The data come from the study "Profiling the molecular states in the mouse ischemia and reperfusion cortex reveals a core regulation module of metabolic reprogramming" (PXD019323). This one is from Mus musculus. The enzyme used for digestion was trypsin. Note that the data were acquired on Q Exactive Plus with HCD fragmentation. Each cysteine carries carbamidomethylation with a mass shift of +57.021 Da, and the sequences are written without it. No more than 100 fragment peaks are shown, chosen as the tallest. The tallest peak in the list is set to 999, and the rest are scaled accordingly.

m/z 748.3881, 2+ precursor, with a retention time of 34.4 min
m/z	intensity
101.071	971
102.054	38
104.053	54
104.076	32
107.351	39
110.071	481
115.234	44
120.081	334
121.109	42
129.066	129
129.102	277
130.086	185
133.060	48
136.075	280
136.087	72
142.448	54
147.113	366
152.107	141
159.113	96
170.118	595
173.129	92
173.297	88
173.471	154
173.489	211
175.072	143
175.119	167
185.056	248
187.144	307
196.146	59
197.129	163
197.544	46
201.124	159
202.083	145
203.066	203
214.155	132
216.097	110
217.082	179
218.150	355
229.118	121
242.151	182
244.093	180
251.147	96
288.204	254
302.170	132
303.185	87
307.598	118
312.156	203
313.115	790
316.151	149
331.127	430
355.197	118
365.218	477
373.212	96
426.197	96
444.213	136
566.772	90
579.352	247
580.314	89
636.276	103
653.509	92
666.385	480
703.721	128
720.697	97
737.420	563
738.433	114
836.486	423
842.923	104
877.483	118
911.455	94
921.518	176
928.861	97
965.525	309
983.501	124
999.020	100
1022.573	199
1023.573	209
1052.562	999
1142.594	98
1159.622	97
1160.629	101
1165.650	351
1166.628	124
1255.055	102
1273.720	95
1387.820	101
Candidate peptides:
  DSQLSEVASK[hydroxyisobutyryl]FAK - 90%
Share of listed intensity explained: 57%; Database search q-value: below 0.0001; From protein: Nucleolar and coiled-body phosphoprotein 1 (Nolc1, E9Q5C9); Position in protein: 24-36; Taxon: Mus musculus; Order not fixed by the main ion series: D1-S2
Annotated peaks:
mz,ion
1052.562,y9
101.071,immonium Q
313.115,b3-H2O
737.420,y6
666.385,y5
365.218,y3
331.127,b3
836.486,y7
147.113,y1
218.150,y2
1165.650,y10
120.081,immonium F
965.525,y8
129.102,y1-H2O
185.056,b2-H2O
579.352,y4
203.066,b2
130.086,y1-NH3
242.151,internal-QL
217.082,internal-SE
201.124,y2-NH3
316.151,internal-SEV
175.072,a2
444.213,b4
214.155,internal-QL-CO
302.170,internal-SK[hydroxyisobutyryl]
229.118,internal-EV
216.097,internal-SQ
426.197,b4-H2O
102.054,immonium E